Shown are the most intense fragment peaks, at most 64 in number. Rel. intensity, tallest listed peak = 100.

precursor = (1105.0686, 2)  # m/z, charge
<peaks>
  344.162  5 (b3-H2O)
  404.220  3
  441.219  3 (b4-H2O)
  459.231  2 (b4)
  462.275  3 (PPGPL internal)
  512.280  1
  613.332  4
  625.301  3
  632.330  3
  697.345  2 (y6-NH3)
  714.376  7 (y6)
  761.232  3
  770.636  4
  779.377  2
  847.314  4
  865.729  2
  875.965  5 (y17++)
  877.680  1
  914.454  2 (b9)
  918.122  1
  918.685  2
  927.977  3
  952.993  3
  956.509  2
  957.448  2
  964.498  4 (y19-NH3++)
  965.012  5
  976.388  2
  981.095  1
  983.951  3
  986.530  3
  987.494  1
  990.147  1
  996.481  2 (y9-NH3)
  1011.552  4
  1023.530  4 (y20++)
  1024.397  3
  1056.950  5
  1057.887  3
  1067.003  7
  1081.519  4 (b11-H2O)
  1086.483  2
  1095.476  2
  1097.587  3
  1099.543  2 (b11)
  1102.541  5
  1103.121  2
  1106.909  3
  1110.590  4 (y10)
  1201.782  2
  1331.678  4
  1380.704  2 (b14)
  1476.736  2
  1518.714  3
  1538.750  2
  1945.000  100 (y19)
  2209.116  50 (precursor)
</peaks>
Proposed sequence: YTPPGPLTSANPLADPELEAR, probability 90%
Monoisotopic mass: 2208.1063 Da | Mass error: +7.4 ppm | Explained intensity: 64% | Bond coverage: 7 of 20 | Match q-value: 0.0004 | Precursor neutral mass: 2208.123 Da | Residues whose order the peaks leave open: G5-S9, A10-N11, P12-A14, P16-R21

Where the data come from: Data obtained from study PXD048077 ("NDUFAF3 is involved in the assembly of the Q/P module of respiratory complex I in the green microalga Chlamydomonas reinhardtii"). The sample material stems from Chlamydomonas reinhardtii. Conditions of this sample: material: purified mitochondria; extract: immunoprecipitation eluate. The protein sample was treated with trypsin for digestion. Measured on Q Exactive.